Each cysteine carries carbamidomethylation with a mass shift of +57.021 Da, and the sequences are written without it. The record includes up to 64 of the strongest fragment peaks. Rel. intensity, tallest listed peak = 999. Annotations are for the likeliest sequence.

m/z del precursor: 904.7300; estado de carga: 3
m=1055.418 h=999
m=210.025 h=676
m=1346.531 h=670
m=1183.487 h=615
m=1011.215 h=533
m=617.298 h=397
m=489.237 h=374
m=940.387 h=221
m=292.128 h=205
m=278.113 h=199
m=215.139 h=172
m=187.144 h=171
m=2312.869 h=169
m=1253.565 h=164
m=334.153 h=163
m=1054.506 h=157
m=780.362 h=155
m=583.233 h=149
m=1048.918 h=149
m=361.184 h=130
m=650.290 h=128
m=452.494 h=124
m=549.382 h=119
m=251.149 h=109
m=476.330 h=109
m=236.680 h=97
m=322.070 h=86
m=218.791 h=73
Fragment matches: 1055.418 [y8], 1346.531 [y10], 1183.487 [y9], 617.298 [y5], 489.237 [y4], 940.387 [y7], 292.128 [int. YQ], 278.113 [int. YN], 1253.565 [b10], 334.153 [b2], 780.362 [y6], 583.233 [y9-H2O^2], 361.184 [y3]
Shortlist:
1) FWNSLNDVYNIYQDCYQQADR, probability 0.99
Modified residues: only the fixed ones | Elemental formula: C120H166N32O39S | Monoisotopic mass: 2711.1711 Da | Backbone bonds with an ion: 10 of 20 | Observed mass: 2711.168 Da | Residues the ladder does not order: F1-W2, N3-N10, A19-R21

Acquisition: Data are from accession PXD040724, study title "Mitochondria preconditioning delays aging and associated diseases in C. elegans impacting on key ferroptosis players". The sample analysed here came from Caenorhabditis elegans. The sample: material: whole worms; extract: tryptic digest of worm lysate. The peptides result from digestion with trypsin. Which instrument? Q Exactive.